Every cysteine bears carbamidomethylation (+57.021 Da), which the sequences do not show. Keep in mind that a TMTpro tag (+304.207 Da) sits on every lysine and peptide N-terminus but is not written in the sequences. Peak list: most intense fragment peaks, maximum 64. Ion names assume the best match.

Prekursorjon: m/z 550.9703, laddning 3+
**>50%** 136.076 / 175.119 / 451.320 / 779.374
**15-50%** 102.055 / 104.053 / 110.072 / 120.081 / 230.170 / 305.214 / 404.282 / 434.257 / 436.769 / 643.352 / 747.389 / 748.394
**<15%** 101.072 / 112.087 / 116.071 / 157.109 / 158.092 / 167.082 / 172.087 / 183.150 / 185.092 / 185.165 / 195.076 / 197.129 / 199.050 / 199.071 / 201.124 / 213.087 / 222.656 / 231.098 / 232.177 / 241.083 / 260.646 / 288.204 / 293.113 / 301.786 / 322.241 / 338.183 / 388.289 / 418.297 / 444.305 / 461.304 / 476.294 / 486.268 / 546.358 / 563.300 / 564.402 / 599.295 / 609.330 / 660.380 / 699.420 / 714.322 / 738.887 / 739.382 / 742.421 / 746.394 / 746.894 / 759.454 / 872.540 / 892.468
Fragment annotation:
m/z 175.119: y1+
m/z 444.305: y3+
m/z 222.656: y3++
m/z 660.380: y5+
m/z 759.454: y6+
m/z 872.540: y7+
m/z 436.769: y7++
m/z 609.330: y10++
m/z 434.257: b1+
m/z 563.300: b2+
m/z 779.374: b4+
m/z 157.109: y1-H2O+
m/z 158.092: y1-NH3+
m/z 643.352: y5-NH3+
m/z 742.421: y6-NH3+
m/z 486.268: internal-SELR
m/z 102.055: imm. E
m/z 112.087: imm. R-NH3
m/z 305.214: cleaved tag
Shortlist: {"EETDLVSELRR": "99%"}
Elemental formula: C63[13C]7H120N18[15N]2O25 | Monoisotopic mass: 1649.8909 Da | Backbone bonds with an ion: 7 of 10 | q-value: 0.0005 | Stretches of unproven order: T3-D4, S7-E8, L9-R10

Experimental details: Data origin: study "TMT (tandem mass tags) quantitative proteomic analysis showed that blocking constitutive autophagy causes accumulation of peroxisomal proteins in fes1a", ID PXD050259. Sample: Arabidopsis thaliana. The sample: material: seedlings; medium: MS solid medium. Proteins were proteolysed with trypsin. How were the spectra acquired? On Q Exactive HF, using HCD.